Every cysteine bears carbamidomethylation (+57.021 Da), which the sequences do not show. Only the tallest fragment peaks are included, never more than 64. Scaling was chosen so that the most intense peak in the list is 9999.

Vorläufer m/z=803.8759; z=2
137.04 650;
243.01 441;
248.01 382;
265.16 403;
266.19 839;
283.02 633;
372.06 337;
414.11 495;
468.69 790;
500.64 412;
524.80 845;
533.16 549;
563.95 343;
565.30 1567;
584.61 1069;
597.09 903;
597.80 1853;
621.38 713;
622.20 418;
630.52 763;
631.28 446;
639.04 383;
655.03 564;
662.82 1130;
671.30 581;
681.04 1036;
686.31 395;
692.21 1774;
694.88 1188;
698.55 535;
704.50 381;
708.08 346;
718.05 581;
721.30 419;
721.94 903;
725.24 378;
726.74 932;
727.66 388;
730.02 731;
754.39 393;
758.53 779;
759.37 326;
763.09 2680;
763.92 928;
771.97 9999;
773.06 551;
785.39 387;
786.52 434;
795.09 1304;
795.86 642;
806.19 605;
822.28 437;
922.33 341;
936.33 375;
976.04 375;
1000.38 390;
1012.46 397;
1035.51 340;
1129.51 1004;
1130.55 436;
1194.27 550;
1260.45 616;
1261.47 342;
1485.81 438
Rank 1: R[+10.0083]M[+15.9949]EELHNQEMQK[+8.0142]
Confidence in the match: very strong, 99%
Other candidates: none close
Mods: a heavy SILAC label on R1, oxidation on M2 and a heavy SILAC label on K12 | Mass error: +0.9 ppm | Explained intensity: 17% | From protein: Splicing factor, proline- and glutamine-rich (SFPQ, P23246) | Taxon: Homo sapiens | Precursor neutral mass: 1605.737 Da | Order not shown by the fragments: R1-E4, Q8-E9
Annotated peaks: 137.04 y1-H2O, 265.16 y2-H2O, 266.19 y2-NH3, 283.02 y2, 414.11 y3, 662.82 b10++, 671.30 y5, 726.74 b11++, 785.39 y6, 795.09 p-H2O++, 822.28 b6, 922.33 y7, 936.33 b7, 1035.51 y8

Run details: Sampled organism(s): Homo sapiens. Recorded on Orbitrap Fusion. Fragment tolerance: 0.5 m/z.